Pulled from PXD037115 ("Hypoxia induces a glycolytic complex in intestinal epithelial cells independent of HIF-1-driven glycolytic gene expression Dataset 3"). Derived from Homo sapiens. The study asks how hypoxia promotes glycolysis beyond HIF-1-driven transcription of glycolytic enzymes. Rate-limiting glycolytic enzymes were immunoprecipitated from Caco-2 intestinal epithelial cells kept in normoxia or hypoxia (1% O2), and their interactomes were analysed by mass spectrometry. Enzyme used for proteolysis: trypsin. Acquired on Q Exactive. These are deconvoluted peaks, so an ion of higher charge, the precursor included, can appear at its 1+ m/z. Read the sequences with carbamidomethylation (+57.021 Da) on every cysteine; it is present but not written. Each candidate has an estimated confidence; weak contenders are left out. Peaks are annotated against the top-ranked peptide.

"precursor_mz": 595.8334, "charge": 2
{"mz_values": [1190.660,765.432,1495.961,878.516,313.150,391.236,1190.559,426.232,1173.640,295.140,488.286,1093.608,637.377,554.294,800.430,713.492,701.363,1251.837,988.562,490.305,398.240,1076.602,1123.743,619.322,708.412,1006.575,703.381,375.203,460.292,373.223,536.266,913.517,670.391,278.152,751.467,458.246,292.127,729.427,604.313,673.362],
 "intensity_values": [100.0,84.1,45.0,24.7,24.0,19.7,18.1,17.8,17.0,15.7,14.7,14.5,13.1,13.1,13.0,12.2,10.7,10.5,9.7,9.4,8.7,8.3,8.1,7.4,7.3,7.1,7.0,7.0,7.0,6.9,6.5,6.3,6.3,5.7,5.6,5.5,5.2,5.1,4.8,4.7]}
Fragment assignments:
278.152,y2 +MK
391.236,y3 +L
490.305,y4 +V
637.377,y5 +F
708.412,y6 +A
765.432,y7 +G
878.516,y8 +I
1006.575,y9 +Q
1093.608,y10 +S
313.150,b3 +PSQ
426.232,b4 +I
554.294,b6 +GA
701.363,b7 +F
800.430,b8 +V
913.517,b9 +L
295.140,b3-H2O
398.240,a4
673.362,a7
1190.660,parent
375.203,int(GAFV)
What it could be: {"PSQIGAFVLMK": "99%"}
Modified residues: none
Intensity explained: 66%
Taxon: Homo sapiens
Observed mass: 1189.652 Da
Residues the ladder does not order: M10-K11